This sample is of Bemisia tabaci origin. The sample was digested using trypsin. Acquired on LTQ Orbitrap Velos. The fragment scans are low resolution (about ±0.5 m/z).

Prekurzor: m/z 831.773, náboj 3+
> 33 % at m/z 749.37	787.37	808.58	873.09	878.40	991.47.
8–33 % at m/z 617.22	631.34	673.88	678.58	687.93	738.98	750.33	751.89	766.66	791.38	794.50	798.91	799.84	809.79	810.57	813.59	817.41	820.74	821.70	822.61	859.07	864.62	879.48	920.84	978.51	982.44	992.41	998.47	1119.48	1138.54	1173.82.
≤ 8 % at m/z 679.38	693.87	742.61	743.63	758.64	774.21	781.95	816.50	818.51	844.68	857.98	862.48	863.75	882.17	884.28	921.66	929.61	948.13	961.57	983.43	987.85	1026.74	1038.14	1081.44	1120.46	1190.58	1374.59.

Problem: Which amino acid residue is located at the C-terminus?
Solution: Residue: lysine (K).

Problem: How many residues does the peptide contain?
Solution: A total of 23 residues.

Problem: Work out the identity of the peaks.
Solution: y11++ (617.22), b12++ (631.34), b13++ (687.93), y7 (749.37), y7 iso1 (750.33), b14++ (751.89), b15++ (808.58), y15++ (816.50), b8 (862.48), b16++ (873.09), y8 (878.40), y8 iso1 (879.48), b9 (961.57), y9 (991.47), y9 iso1 (992.41), y10 (1119.48), y10 iso1 (1120.46), b21++ (1138.54), b11 (1190.58), b13 (1374.59)

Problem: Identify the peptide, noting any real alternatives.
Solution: THNIPLGEVTQALQLEPSAFEAK, probability 99%